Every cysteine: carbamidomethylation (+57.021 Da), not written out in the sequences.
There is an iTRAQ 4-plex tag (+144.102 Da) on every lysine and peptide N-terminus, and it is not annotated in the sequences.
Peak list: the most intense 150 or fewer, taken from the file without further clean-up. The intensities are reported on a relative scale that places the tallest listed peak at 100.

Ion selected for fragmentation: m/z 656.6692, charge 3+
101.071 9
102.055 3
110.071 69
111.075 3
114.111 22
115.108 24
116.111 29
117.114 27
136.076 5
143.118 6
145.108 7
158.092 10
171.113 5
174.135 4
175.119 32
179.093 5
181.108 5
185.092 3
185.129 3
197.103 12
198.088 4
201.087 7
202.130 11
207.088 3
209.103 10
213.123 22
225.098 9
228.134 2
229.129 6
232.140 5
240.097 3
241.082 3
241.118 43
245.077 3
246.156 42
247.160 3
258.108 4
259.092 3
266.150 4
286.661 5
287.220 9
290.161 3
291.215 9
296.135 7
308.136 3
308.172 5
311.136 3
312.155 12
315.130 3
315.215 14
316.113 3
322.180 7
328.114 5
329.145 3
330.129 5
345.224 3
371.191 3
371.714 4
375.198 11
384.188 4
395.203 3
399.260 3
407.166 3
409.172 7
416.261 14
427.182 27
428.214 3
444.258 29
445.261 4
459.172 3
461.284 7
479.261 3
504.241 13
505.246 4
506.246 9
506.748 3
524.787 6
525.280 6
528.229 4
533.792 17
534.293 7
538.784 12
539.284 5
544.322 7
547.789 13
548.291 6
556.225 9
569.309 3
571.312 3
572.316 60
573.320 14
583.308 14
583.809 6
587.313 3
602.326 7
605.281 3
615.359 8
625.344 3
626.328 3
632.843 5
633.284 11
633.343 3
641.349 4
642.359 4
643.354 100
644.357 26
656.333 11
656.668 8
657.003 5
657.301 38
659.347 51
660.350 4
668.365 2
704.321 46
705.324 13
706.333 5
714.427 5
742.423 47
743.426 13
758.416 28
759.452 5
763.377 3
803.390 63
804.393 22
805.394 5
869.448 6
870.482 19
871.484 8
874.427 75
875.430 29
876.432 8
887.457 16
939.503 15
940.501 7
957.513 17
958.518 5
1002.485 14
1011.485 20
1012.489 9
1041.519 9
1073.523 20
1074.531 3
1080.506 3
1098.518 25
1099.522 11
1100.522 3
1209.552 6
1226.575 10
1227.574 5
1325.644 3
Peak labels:
643.354  b5
874.427  y8
110.071  imm H
803.390  y7
572.316  b4
742.423  b6
704.321  y6
246.156  y2
175.119  y1
875.430  y8 isotope
444.258  b3
116.111  tag reporter
117.114  tag reporter
644.357  b5 isotope
1098.518  y10
115.108  tag reporter
804.393  y7 isotope
114.111  tag reporter
1011.485  y9
870.482  b7
957.513  b8
939.503  b8-H2O
583.308  b10++
416.261  a3
315.215  b2
573.320  b4 isotope
547.789  b9++
504.241  y4
705.324  y6 isotope
743.426  b6 isotope
197.103  internal SH-CO
538.784  b9-H2O++
1099.522  y10 isotope
633.284  y5
202.130  b1
375.198  y3
1226.575  y11
209.103  internal HA
158.092  y1-NH3
1012.489  y9 isotope
287.220  a2
225.098  internal SH
506.246  y9++
101.071  imm Q
615.359  a5
656.668  precursor+++
871.484  b7 isotope
876.432  y8 2nd isotope
544.322  a4
296.135  internal SHA
940.501  b8-H2O isotope
201.087  internal AE
145.108  whole tag
548.291  b9++ isotope
229.129  y2-NH3
583.809  b10++ isotope
1209.552  y11-NH3
143.118  internal AV-CO
181.108  internal HA-CO
657.003  precursor+++ isotope
714.427  a6
171.113  internal AV
958.518  b8 isotope
805.394  y7 2nd isotope
330.129  internal AEE
632.843  b11++
308.172  internal HAV
706.333  y6 2nd isotope
539.284  b9-H2O++ isotope
1227.574  y11 isotope
445.261  b3 isotope
174.135  a1
505.246  y4 isotope
258.108  internal EQ
259.092  internal EE
626.328  b5-NH3
241.082  internal EE-H2O
625.344  b5-H2O
311.136  internal EQA-H2O
240.097  internal EQ-H2O
1325.644  y12
1100.522  y10 2nd isotope
329.145  internal EQA
1080.506  y10-H2O
506.748  y9++ isotope
633.343  b11++ isotope
428.214  internal EQAV
395.203  internal SHAV
459.172  internal AEEE
207.088  internal SH-H2O
371.191  internal IEQ
102.055  imm E
247.160  y2 isotope
111.075  imm H isotope
605.281  y11-NH3++
668.365  b12++
228.134  internal VQ
Proposed peptide: GIEQAVQSHAVAEEEAR (prob. 0.99)
Molecular formula: C79[13C]3H134N25[15N]O30; Matched intensity: 73%; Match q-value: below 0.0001; Source protein: MICOS complex subunit Mic60 (Immt, Q8CAQ8); Residues: 547-563; Taxon: Mus musculus; Neutral mass: 1966.986 Da; Order taken from the database: none

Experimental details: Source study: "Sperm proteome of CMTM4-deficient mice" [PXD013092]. Sampled organism(s): Mus musculus. Experimental condition: material: sperm; itraq mix: Cmtm4 knockout and wild type. Proteolytic enzyme: trypsin. MS instrument: Q Exactive.